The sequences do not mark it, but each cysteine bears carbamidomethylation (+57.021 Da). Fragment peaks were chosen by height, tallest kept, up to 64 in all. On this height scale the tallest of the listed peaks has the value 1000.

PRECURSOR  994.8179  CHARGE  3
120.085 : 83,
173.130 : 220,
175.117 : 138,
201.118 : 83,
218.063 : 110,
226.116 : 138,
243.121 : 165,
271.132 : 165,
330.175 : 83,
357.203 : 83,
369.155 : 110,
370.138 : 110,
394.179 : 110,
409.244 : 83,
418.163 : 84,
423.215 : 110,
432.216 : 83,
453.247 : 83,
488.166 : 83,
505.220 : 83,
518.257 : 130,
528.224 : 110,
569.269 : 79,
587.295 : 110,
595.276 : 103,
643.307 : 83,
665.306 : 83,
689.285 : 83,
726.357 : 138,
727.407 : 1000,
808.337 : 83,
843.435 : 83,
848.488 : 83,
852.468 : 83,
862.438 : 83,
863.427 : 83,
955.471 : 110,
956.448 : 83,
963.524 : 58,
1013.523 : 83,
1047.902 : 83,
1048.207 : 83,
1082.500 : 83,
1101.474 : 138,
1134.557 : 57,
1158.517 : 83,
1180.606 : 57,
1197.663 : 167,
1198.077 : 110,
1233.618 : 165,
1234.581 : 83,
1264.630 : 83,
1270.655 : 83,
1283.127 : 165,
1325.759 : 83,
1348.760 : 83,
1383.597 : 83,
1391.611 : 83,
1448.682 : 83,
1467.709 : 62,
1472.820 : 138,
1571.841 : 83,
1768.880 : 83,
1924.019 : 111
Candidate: TVGCVAGDEETYEVFKELLDPVIQDR, 90%
Modifications: only the fixed ones
Elemental formula: C130H204N32O46S
Calculated monoisotopic mass: 2981.4328 Da
Error: -0.3 ppm
Explained intensity: 31%
Measured neutral mass: 2981.432 Da
Peak identities: {"173.13": "a2", "175.12": "y1", "727.41": "y6", "1180.61": "y10-NH3", "1197.66": "y10", "1198.08": "y20²⁺", "1233.62": "y21²⁺", "1283.13": "b23²⁺", "1325.76": "y11", "1472.82": "y12"}

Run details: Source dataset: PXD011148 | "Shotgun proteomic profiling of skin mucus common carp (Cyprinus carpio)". Sampled organism(s): Cyprinus carpio. Experimental condition: material: skin mucus; treatment: non-exposed control; group: non-exposed control. The proteins underwent trypsin digestion. Which instrument? TripleTOF 5600.